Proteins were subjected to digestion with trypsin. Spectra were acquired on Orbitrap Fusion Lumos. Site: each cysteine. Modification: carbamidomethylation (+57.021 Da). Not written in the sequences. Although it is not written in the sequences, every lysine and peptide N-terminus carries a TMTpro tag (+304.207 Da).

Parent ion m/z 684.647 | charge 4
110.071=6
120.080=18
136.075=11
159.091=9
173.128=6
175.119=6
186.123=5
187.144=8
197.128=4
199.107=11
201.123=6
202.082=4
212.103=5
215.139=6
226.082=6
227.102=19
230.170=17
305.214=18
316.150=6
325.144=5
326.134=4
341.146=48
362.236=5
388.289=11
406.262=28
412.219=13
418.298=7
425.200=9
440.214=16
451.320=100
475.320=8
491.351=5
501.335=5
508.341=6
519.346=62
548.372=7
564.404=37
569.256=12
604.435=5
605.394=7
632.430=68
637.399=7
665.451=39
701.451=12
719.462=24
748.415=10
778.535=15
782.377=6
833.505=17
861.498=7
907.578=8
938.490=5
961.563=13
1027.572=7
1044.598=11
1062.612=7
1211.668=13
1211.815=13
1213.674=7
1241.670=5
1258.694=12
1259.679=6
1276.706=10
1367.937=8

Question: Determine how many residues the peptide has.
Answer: The peptide has 19 residues.

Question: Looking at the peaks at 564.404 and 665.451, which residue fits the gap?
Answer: Peak-to-peak difference 101.047; matches threonine (T), residue mass 101.048.

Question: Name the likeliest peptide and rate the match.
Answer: TILSNQTVDIPENVEITLK
Confidence in the match: 99%

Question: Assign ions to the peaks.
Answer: internal-LS-28 = 173.13 | internal-IT-28 = 187.14 | internal-IT-18 = 197.13 | internal-PE-28 = 199.11 | internal-LS = 201.12 | internal-SN = 202.08 | internal-IT = 215.14 | internal-PE = 227.10 | intact tag = 305.21 | internal-TVD = 316.15 | internal-PEN = 341.15 | b1 = 406.26 | internal-PENV = 440.21 | y1 = 451.32 | a2 = 491.35 | b2-18 = 501.34 | b2 = 519.35 | y2 = 564.40 | internal-PENVE = 569.26 | a3 = 604.44 | b3 = 632.43 | y3 = 665.45 | b4-18 = 701.45 | b4 = 719.46 | y4 = 778.54 | b5 = 833.51 | y5 = 907.58 | b6 = 961.56 | b7-18 = 1044.60 | b7 = 1062.61 | b9-18 = 1258.69 | b9-17 = 1259.68 | b9 = 1276.71

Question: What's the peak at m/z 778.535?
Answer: The ion at m/z 778.535 is y4, corresponding to the last 4 residues (ITLK), charge 1+.

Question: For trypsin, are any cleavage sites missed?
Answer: No.

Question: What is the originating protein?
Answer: Large ribosomal subunit protein uL6 (Rpl9, P51410), residues 3 to 21; the same sequence is also encoded elsewhere (other genes: 1).